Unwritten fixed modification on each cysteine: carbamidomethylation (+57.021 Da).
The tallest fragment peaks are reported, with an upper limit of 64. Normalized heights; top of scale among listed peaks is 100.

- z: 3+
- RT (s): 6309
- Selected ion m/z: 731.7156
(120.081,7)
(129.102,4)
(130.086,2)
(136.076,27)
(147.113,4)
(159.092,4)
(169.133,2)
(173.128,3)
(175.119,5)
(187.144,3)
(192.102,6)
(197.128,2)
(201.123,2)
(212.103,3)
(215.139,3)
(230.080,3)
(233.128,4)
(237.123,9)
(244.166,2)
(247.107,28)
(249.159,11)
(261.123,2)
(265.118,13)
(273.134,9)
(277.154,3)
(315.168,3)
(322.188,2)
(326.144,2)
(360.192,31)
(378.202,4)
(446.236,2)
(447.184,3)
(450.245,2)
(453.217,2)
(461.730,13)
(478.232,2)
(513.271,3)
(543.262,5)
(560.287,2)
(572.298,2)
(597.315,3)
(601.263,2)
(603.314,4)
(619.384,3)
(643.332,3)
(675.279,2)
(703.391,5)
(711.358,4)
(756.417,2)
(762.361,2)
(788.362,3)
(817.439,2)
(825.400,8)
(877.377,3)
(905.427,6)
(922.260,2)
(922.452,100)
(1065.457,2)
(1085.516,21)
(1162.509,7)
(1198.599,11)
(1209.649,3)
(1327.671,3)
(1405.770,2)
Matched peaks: y1 +K (147.11) | y5 (619.38) | y10 (1209.65) | y12 +PV (1405.77) | y12 2+ (703.39) | y14 2+ +PM (817.44) | b7 (788.36) | y1-H2O (129.10) | y1-NH3 (130.09) | immonium F (120.08) | immonium Y (136.08)
Candidate: IPYGEPMPVGFEEKPVYIK (high)
Modified residues: none
Molecular formula: C105H157N21O28S
Theoretical neutral mass: 2192.1228 Da
Precursor error: +1.0 ppm
Intensity explained: 14%
Bonds covered: 5 of 18
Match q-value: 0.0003
Source protein: Activating signal cointegrator 1 complex subunit 3 (Ascc3, E9PZJ8)
Protein positions: 444-462
Organism: Mus musculus
Neutral mass: 2192.125 Da
Probable second peptide in the scan: YTLYPNNFQFR [z=2] - y1 (175.12) | b2 (265.12) | y2 (322.19) | b3 (378.20) | y3 (450.25) | y4 (597.32) | y5 (711.36) | y6 (825.40) | y7 (922.45) | y8 (1085.52) | y9 (1198.60)

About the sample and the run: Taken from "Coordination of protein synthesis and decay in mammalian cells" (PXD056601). Sample source (organism): Mus musculus. Proteins were cut into peptides with trypsin. Spectra were recorded on Orbitrap Exploris 480 using HCD fragmentation.